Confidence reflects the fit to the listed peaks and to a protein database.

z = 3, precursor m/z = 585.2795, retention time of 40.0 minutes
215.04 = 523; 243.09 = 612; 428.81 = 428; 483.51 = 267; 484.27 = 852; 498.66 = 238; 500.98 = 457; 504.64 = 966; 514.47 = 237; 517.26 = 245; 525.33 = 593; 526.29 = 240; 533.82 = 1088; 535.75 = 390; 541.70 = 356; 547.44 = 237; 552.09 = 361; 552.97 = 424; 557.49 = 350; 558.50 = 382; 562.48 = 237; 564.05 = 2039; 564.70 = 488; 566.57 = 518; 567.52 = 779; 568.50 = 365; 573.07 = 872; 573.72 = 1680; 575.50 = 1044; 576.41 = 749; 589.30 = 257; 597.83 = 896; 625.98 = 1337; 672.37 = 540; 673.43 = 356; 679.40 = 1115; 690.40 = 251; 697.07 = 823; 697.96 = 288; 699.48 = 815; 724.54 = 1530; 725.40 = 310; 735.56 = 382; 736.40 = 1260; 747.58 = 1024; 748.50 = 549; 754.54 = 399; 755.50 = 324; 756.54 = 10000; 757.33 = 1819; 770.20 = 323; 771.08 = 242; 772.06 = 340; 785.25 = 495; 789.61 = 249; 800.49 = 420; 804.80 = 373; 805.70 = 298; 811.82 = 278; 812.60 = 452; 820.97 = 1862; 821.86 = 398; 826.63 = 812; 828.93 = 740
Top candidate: LENM(ox)SYSQLM(ox)GALHK
Probability: 0.99
Elemental formula: C74H120N20O25S2; Error: -0.5 ppm; Intensity explained: 39%; Backbone bonds with an ion: 7 of 14; Measured neutral mass: 1752.817 Da; Stretches of unproven order: S5-L9, G11-A12, L13-K15
Identified fragments:
| m/z | ion |
|---|---|
| 756.54 | y13++ |
| 820.97 | y14++ |
| 625.98 | y11++ |
| 679.40 | b12++ |
| 747.58 | y13-H2O++ |
| 504.64 | y13+++ |
| 699.48 | y12++ |
| 243.09 | b2 |
| 525.33 | y5 |
| 672.37 | y6 |
| 526.29 | y5 13C |

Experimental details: Protease for the digest: trypsin. Precursors were fragmented using CID; instrument: LTQ Orbitrap Velos. Expect fragment mass errors of up to 0.5 m/z.